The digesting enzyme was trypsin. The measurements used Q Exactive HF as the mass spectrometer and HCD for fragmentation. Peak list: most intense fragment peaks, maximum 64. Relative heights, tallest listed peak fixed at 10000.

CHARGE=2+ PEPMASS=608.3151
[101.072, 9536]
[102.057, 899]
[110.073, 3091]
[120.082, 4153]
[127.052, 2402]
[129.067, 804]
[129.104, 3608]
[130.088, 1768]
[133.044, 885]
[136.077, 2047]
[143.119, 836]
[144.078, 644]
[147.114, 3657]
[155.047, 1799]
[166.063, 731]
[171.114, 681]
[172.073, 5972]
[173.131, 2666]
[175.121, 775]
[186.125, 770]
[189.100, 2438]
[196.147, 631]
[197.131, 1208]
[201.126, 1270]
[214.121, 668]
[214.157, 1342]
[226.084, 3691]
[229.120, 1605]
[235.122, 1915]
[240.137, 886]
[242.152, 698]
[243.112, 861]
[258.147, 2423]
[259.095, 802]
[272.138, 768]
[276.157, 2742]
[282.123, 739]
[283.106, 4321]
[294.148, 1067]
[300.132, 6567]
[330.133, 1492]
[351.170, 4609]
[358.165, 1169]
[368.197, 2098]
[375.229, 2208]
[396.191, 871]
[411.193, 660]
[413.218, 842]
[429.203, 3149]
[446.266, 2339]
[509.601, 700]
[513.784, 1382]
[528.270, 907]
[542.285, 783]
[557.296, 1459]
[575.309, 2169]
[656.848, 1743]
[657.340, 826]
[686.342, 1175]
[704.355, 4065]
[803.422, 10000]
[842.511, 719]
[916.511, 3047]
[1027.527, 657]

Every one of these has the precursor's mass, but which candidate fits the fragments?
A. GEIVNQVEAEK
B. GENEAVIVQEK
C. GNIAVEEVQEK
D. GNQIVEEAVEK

GNQIVEEAVEK, labeled D.

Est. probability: 0.99
Annotation:
immonium Q: 101.072
immonium E: 102.057
y1-18: 129.104
y1-17: 130.088
internal AV-28: 143.119
a2: 144.078
y1: 147.114
b2-17: 155.047
internal AV: 171.114
b2: 172.073
internal VE-28: 201.126
internal QI-28: 214.157
internal VE: 229.120
internal QI: 242.152
internal NQ: 243.112
y2-18: 258.147
internal EE: 259.095
a3: 272.138
y2: 276.157
b3-18: 282.123
b3-17: 283.106
b3: 300.132
internal EEA: 330.133
internal VEE: 358.165
y3: 375.229
b4-17: 396.191
b4: 413.218
internal VEEA: 429.203
y4: 446.266
y9-18^2+: 513.784
y5-18: 557.296
y5: 575.309
y6-18: 686.342
y6: 704.355
y7: 803.422
y8: 916.511